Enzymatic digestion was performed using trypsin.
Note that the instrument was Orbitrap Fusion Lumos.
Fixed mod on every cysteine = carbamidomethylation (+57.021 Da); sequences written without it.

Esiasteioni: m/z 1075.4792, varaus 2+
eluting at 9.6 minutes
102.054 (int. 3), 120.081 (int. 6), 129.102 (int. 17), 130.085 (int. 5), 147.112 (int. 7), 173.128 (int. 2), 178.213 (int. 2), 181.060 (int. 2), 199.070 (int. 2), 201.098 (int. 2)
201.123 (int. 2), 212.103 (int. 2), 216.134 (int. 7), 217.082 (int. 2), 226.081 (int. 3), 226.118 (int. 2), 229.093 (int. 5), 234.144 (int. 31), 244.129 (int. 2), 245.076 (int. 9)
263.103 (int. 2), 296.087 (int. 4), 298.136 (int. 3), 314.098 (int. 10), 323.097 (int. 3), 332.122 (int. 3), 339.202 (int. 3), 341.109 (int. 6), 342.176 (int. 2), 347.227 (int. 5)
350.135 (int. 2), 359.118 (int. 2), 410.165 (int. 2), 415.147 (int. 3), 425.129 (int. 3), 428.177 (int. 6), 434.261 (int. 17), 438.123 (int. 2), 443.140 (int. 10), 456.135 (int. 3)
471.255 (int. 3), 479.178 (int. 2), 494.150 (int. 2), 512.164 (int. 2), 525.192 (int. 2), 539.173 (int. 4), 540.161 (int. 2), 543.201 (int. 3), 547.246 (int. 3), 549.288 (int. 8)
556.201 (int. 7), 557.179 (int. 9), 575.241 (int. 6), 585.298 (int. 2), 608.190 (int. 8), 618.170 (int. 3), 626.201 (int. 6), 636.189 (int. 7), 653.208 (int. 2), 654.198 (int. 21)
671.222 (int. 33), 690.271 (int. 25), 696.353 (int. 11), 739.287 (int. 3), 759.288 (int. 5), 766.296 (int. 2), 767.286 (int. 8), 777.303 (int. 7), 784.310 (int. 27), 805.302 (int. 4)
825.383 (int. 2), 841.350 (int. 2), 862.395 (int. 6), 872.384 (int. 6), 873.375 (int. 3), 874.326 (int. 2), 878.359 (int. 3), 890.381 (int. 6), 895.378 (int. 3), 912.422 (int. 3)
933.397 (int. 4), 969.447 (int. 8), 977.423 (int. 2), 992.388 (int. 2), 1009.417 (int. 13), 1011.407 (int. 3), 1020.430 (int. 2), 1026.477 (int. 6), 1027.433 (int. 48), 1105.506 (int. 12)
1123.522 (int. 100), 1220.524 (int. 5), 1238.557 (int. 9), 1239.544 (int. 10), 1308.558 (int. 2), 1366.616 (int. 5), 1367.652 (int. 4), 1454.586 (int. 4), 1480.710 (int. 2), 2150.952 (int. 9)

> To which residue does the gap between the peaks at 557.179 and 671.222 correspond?
A difference of 114.043 is observed; it matches asparagine (N), residue mass 114.043.

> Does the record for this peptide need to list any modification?
Yes, specifically cyclisation to pyroglutamate on the N-terminus.

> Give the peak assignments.
102.054 [Imm-E]; 120.081 [Imm-F]; 129.102 [y1-H2O]; 130.085 [y1-NH3]; 147.112 [y1]; 173.128 [SI-CO internal]; 181.060 [b2-H2O]; 199.070 [b2]; 201.098 [NN-CO internal]; 201.123 [SI internal]; 212.103 [PGG internal]; 216.134 [y2-H2O]; 217.082 [SE internal]; 229.093 [NN internal]; 234.144 [y2]; 244.129 [KD internal]; 245.076 [DE internal]; 263.103 [FD internal]; 296.087 [b3-H2O]; 314.098 [b3]; 332.122 [FDS-H2O internal]; 341.109 [DEN-H2O internal]; 342.176 [NNL internal]; 347.227 [y3]; 350.135 [FDS internal]; 359.118 [DEN internal]; 415.147 [a4]; 425.129 [b4-H2O]; 428.177 [PGGSE internal]; 434.261 [y4]; 443.140 [b4]; 471.255 [NLKD internal]; 479.178 [SEFD internal]; 539.173 [b5-H2O]; 540.161 [b5-NH3]; 549.288 [y5]; 557.179 [b5]; 575.241 [PGGSEF internal]; 653.208 [b6-H2O]; 654.198 [b6-NH3]; 671.222 [b6]; 696.353 [y6]; 766.296 [b7-H2O]; 767.286 [b7-NH3]; 784.310 [b7]; 825.383 [y7]; 895.378 [b8-NH3]; 969.447 [y9]; 1009.417 [b9-H2O]; 1026.477 [y10]; 1027.433 [b9]; 1105.506 [y11-H2O]; 1123.522 [y11]; 1220.524 [b12-H2O]; 1238.557 [y12]; 1454.586 [b14]

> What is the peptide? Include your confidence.
[Gln->pyro-Glu]-QSDENNLKDPGGSEFDSISK
Estimated confidence: 0.99